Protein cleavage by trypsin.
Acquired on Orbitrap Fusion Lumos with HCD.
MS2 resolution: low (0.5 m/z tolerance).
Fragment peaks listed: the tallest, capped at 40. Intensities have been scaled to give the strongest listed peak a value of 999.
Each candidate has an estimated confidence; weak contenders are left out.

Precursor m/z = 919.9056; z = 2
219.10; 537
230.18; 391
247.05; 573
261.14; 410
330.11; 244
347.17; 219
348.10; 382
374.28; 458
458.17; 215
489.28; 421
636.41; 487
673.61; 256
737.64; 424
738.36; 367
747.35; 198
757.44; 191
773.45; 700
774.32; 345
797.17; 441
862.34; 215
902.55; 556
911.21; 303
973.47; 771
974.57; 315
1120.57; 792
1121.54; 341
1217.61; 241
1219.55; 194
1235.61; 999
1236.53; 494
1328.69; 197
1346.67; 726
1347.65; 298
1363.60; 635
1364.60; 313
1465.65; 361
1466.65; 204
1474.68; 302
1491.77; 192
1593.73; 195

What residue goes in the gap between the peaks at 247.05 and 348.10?
The gap amounts to 101.05; the matching residue is threonine (T) at residue mass 101.05.

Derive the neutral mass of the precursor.
1837.797 Da, which is the difference m/z − 1.00728 multiplied by 2.

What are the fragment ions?
  219.10 a2
  247.05 b2
  261.14 y2
  330.11 b3-H2O
  348.10 b3
  374.28 y3
  458.17 b4-H2O
  489.28 y4
  636.41 y5
  673.61 y11-H2O++
  773.45 y6
  774.32 y6 13C
  797.17 y13++
  862.34 y14++
  902.55 y7
  911.21 precursor-H2O++
  973.47 y8
  974.57 y8 13C
  1120.57 y9
  1121.54 y9 13C
  1217.61 y10-H2O
  1235.61 y10
  1236.53 y10 13C
  1363.60 y11
  1364.60 y11 13C
  1465.65 b12
  1466.65 b12 13C
  1491.77 y12

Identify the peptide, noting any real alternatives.
DMTQQDFAEHFDLNK
Estimated confidence: 0.99
Other possibilities: n/a

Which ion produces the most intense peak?
Identity of m/z 1235.61: y10 - the last 10 residues (DFAEHFDLNK), charge 1+.

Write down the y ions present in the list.
y2, y3, y4, y5, y6, y7, y8, y9, y10, y11, y12, y13 and y14.

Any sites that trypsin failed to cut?
No site was missed.